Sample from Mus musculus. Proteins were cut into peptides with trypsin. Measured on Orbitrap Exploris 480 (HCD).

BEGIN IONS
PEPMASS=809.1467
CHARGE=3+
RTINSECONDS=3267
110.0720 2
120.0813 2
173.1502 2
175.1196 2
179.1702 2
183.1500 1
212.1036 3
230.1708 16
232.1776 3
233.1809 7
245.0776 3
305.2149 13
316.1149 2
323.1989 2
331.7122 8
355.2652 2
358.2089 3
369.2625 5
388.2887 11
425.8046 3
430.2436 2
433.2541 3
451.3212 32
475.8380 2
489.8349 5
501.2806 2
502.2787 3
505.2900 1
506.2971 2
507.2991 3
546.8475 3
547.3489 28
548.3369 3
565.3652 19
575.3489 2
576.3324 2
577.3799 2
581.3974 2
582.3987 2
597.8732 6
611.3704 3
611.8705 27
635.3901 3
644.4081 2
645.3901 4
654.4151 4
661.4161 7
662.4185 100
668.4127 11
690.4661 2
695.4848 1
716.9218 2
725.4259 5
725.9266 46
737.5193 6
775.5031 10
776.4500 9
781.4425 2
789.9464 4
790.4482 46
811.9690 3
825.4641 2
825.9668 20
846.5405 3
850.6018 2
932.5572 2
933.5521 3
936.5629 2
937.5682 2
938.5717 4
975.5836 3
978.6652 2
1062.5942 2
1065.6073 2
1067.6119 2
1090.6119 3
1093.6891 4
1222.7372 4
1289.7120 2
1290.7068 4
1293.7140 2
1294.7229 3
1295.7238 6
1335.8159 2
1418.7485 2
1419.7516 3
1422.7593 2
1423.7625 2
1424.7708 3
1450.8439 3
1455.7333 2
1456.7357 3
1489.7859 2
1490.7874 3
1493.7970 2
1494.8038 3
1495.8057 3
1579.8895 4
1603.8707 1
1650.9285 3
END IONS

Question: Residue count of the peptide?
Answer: The peptide is 13 residues long.

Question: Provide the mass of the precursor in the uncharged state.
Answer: Take the m/z, subtract 1.00728, multiply what remains by 3, and you get 2424.418 Da.

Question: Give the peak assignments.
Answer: 451.3212 [y1 +K[+304.2071]]; 565.3652 [y2 +N]; 662.4185 [y3 +P]; 331.7122 [y3^2]; 775.5031 [y4 +L]; 846.5405 [y5 +A]; 975.5836 [y6 +E]; 1090.6119 [y7 +D]; 737.5193 [b1 +[+304.2071]-K[+304.2071]]; 369.2625 [b1^2]; 850.6018 [b2 +L]; 425.8046 [b2^2]; 978.6652 [b3 +Q]; 489.8349 [b3^2]; 1093.6891 [b4 +D]; 547.3489 [b4^2]; 1222.7372 [b5 +E]; 611.8705 [b5^2]; 1335.8159 [b6 +I]; 668.4127 [b6^2]; 1450.8439 [b7 +D]; 725.9266 [b7^2]; 1579.8895 [b8 +E]; 790.4482 [b8^2]; 1650.9285 [b9 +A]; 825.9668 [b9^2]; 548.3369 [y2-17]; 644.4081 [y3-18]; 645.3901 [y3-17]; 323.1989 [y3-17^2]; 716.9218 [b7-18^2]; 781.4425 [b8-18^2]; 212.1036 [internal PN]; 245.0776 [internal DE]; 316.1149 [internal DEA]; 305.2149 [intact tag]

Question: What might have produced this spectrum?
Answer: [+304.2071]-K[+304.2071]LQDEIDEALPNK[+304.2071]
Conf.: 99%

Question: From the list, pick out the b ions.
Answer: b1, b2, b3, b4, b5, b6, b7, b8 and b9.